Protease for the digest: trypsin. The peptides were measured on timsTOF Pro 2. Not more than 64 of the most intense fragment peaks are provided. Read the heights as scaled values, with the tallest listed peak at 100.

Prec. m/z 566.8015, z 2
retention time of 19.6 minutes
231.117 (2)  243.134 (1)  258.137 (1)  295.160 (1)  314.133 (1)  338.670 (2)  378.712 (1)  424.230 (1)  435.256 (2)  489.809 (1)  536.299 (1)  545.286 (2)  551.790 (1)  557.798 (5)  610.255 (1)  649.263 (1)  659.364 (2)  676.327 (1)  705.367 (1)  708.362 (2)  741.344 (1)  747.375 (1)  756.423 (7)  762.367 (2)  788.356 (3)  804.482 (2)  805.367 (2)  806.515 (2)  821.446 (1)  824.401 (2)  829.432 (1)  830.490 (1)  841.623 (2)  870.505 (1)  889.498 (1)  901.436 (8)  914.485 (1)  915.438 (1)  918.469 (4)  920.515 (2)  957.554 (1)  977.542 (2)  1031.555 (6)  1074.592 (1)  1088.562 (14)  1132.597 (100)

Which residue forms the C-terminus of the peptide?
R (arginine).

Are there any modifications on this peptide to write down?
No modification to report.

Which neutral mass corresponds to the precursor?
1131.588 Da, which is the difference m/z − 1.00728 multiplied by 2.

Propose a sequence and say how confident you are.
1. TLLESERER, 99%

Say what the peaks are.
- y4++, 295.160
- y5+, 676.327
- y5++, 338.670
- y6+, 805.367
- y7+, 918.469
- y8+, 1031.555
- b7+, 829.432
- y6-NH3+, 788.356
- y7-NH3+, 901.436
- precursor-H2O++, 557.798